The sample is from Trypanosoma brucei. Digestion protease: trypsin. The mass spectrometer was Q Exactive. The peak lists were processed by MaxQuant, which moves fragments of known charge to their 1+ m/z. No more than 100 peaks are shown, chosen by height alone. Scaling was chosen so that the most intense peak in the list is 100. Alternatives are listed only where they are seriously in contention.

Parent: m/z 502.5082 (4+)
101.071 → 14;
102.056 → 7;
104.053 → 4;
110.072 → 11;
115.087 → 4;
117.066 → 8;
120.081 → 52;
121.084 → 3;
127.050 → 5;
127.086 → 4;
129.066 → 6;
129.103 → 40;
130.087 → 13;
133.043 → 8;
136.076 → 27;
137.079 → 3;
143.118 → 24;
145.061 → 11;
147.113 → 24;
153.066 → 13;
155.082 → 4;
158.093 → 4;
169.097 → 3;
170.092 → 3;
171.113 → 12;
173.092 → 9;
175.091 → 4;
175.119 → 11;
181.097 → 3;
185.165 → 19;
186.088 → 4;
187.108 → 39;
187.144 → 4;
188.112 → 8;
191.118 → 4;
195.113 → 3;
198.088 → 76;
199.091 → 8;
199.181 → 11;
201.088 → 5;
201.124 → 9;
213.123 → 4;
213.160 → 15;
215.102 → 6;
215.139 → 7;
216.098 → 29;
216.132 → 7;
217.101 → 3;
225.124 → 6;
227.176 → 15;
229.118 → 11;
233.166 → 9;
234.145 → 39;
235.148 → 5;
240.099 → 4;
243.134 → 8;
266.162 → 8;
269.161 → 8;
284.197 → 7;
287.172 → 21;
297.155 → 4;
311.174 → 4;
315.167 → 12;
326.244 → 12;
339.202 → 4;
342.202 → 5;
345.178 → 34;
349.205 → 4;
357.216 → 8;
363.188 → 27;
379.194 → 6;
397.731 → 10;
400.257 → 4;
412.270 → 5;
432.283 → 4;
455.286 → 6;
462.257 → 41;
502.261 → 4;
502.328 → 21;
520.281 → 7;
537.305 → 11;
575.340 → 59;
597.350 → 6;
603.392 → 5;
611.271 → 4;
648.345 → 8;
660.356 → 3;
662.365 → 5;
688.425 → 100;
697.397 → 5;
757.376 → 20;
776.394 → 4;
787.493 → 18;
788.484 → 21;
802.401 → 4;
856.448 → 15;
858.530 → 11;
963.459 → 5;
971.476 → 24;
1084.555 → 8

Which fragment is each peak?
147.113 → y1 +K
412.270 → y3 +HK
597.350 → y5 +GQ
757.376 → y6 +C[Carbamidomethyl]
379.194 → y6^2+
856.448 → y7 +V
971.476 → y8 +D
1084.555 → y9 +L
357.216 → b3 +KVE
520.281 → b4 +Y
648.345 → b5 +Q
776.394 → b6 +Q
129.103 → y1-H2O
130.087 → y1-NH3
339.202 → b3-H2O
101.071 → immonium Q
102.056 → immonium E
110.072 → immonium H
120.081 → immonium F
133.043 → immonium C(cam)
136.076 → immonium Y
121.084 → immonium F 13C
137.079 → immonium Y 13C

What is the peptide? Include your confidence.
KVEYQQFLDVC[Carbamidomethyl]GQHKK (near certain, 99%)

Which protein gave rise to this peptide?
69 kDa paraflagellar rod protein (PFRA, P22225), residues 376 to 391; number of other genes with the same peptide: 1.

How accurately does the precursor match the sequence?
The mass error is -0.3 ppm, as the calculated m/z is 502.5084.

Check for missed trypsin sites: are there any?
Total missed: 2 (after K1 and K15).